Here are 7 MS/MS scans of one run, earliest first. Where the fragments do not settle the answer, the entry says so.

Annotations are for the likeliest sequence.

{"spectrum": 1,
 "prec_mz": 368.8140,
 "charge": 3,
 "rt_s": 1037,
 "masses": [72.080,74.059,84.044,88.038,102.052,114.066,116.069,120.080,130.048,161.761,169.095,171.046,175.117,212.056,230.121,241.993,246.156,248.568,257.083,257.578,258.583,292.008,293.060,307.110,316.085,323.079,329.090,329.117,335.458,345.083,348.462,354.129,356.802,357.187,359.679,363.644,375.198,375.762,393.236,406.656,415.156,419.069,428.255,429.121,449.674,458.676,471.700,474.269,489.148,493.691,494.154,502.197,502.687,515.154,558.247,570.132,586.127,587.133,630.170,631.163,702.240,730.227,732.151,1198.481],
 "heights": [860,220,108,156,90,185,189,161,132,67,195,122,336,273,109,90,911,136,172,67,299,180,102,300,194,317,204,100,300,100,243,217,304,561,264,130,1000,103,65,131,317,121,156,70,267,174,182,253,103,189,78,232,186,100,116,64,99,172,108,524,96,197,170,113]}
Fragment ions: no ion series assigned
Sequences that fit: unknown

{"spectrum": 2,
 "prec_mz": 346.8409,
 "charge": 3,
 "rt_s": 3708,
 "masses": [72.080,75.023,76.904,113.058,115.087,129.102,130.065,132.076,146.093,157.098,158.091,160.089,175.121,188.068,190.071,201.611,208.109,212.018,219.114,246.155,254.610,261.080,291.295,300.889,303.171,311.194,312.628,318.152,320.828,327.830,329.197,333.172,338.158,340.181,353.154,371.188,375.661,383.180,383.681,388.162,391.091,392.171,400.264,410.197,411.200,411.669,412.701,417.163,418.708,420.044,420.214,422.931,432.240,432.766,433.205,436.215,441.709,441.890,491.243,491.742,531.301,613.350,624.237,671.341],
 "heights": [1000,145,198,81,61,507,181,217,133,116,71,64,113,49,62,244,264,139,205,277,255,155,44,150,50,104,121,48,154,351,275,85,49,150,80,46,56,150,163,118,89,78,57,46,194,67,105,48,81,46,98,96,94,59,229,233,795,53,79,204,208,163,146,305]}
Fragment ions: no ion series assigned
Sequences that fit: no confident match

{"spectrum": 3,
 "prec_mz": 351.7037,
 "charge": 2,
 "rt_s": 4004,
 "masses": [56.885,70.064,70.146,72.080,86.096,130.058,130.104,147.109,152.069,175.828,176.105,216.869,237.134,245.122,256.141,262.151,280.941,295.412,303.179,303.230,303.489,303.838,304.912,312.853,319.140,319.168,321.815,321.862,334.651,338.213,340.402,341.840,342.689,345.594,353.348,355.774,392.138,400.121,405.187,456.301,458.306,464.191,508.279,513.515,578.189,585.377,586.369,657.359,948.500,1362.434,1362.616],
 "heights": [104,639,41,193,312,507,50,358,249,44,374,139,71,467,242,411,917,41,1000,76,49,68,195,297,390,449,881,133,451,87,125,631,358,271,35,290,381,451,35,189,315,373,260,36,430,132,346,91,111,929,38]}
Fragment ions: no ion series assigned
Sequences that fit: not identified

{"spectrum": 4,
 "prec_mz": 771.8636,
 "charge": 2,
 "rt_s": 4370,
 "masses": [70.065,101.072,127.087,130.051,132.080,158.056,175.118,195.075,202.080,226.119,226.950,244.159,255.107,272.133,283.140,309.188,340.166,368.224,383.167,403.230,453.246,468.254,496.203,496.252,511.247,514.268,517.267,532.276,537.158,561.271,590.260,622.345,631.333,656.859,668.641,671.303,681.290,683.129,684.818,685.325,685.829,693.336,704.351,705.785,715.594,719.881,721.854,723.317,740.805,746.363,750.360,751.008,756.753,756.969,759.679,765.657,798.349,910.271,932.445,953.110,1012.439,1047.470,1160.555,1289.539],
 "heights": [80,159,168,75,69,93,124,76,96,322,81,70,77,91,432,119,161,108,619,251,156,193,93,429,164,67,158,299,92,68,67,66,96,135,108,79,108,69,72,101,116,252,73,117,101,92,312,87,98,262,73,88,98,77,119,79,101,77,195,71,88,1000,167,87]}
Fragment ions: no ion series assigned
Sequences that fit: unidentified

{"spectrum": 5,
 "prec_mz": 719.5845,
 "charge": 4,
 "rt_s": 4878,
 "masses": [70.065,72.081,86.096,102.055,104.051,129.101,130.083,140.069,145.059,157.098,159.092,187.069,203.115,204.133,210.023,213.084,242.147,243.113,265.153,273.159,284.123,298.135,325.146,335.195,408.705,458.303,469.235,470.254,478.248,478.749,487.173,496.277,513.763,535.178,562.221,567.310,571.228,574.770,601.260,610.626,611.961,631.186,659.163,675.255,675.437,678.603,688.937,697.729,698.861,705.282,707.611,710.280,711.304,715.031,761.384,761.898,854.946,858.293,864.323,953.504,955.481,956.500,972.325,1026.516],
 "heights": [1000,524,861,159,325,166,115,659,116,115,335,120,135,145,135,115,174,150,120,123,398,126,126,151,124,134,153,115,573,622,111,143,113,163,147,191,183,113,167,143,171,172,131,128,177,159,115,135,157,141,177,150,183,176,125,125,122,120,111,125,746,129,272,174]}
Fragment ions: y11 (955.481), y11++ (478.248), y12 (1026.516), y12++ (513.763), b8 (972.325), y1-H2O (129.101), y11-H2O++ (469.235), internal AAV (242.147), internal PGE (284.123), internal PGELV (496.277), internal PGELVA (567.310), imm P (70.065), imm V (72.081), imm L/I (86.096), imm E (102.055), imm M (104.051), imm W (159.092), y11++ isotope (478.749)
Sequences that fit:
1. DC(cam)DHQAMNPVWPGELVAPDGGSGPAAVK, probability 60%

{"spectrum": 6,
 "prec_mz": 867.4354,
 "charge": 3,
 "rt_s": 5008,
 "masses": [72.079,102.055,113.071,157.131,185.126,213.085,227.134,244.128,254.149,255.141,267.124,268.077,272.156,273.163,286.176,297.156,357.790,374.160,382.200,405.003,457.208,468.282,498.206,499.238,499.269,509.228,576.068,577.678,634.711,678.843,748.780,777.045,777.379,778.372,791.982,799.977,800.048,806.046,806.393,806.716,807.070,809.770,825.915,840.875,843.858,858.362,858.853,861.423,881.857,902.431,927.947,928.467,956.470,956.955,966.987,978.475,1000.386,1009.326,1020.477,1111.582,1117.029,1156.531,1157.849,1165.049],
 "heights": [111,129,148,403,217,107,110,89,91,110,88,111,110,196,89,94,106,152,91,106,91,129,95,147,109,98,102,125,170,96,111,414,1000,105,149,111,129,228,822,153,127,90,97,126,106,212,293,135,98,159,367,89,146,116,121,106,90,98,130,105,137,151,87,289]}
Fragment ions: y16++ (927.947), y17++ (978.475), y20++ (1165.049), y21+++ (806.046), b2 (185.126), b3 (272.156), b16++ (902.431), b18++ (1020.477), y20-NH3++ (1156.531), b3-H2O (254.149), a2 (157.131), precursor-H2O+++ (861.423), imm V (72.079), imm E (102.055)
Sequences that fit:
1. ALSPFETPDFDRQDALVHLASDR, probability 90%
Source protein: Tat pathway signal protein (HFX_1249, I3R402)

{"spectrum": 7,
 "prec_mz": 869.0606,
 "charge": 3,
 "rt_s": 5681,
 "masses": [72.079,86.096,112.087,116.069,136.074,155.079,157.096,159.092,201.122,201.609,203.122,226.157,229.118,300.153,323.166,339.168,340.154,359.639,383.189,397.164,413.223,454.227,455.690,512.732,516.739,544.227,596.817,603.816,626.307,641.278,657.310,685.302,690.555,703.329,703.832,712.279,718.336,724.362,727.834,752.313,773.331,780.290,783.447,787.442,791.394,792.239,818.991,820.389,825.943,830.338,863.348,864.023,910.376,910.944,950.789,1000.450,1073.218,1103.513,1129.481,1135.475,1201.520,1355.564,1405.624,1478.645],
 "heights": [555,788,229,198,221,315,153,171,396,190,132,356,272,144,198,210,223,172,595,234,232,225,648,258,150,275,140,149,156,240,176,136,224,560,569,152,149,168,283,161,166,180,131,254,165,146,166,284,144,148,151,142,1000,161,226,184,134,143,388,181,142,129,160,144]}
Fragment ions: y8 (910.376), y8++ (455.690), y13 (1405.624), y13++ (703.329), b2 (229.118), b3 (300.153), b5 (544.227), b6 (657.310), b9 (1000.450), b10 (1129.481), y10-NH3 (1135.475), a2 (201.122), internal PGVE (383.189), imm V (72.079), imm L/I (86.096), imm Y (136.074), y13++ isotope (703.832)
Sequences that fit:
1. DLADELDDLEAPGVELPDEYDGSK, probability 90%
Source protein: Aconitate hydratase (citB, I3R681)

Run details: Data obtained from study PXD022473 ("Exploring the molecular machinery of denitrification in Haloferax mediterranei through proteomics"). Sample source (organism): Haloferax mediterranei ATCC 33500. The study characterises the membrane proteome of the haloarchaeon Haloferax mediterranei grown anaerobically with nitrate (denitrifying conditions). Membranes were solubilised with Triton X-100 into micelles, which were enriched for denitrification enzymes by two anion-exchange chromatography steps, and the crude extract and eluates were analysed by LC-MS/MS. Experimental condition: strain: R-4 (ATCC 33500); material: membrane fraction (detergent micelles); genotype: wild type; treatment: anaerobic with 50 mM nitrate (denitrifying); time: 6 days anaerobic incubation; medium: 20% salt water with 0.5% yeast extract; extract: Triton X-100 solubilised membrane proteins; method: reversed-phase peptide LC, positive ESI QTOF, Auto MS/MS. Digestion: trypsin. Which fragmentation method? CID.